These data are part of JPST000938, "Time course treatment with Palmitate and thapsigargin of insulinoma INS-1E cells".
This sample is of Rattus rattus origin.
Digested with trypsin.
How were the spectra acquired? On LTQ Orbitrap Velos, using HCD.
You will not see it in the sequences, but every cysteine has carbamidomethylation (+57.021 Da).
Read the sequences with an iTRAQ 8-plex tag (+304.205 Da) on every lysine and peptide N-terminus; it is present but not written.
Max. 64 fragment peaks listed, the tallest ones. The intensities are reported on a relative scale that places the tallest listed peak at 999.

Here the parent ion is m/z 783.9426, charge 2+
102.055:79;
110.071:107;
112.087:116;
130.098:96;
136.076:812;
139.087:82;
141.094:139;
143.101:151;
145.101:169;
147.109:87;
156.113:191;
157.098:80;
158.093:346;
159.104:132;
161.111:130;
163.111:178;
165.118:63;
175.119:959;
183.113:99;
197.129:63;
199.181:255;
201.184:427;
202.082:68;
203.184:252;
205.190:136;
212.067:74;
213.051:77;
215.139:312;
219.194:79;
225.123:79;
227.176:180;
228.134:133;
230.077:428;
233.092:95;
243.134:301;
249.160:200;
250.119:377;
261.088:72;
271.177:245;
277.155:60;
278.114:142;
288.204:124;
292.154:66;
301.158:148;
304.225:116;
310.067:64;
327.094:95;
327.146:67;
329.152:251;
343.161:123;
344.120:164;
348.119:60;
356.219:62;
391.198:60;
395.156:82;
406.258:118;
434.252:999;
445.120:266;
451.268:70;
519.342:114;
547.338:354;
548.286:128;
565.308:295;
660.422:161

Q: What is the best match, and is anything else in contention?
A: ELLLNDNYLR - 0.99

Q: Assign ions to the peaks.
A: 434.252 = b1+ | 175.119 = y1+ | 136.076 = immonium Y | 547.338 = b2+ | 158.093 = y1-NH3+ | 565.308 = y4+ | 271.177 = y2-NH3+ | 344.120 = internal NDN | 660.422 = b3+ | 548.286 = y4-NH3+ | 288.204 = y2+ | 343.161 = internal LND | 406.258 = a1+ | 112.087 = immonium R-NH3 | 519.342 = a2+ | 102.055 = immonium E | 451.268 = y3+ | 391.198 = internal NYL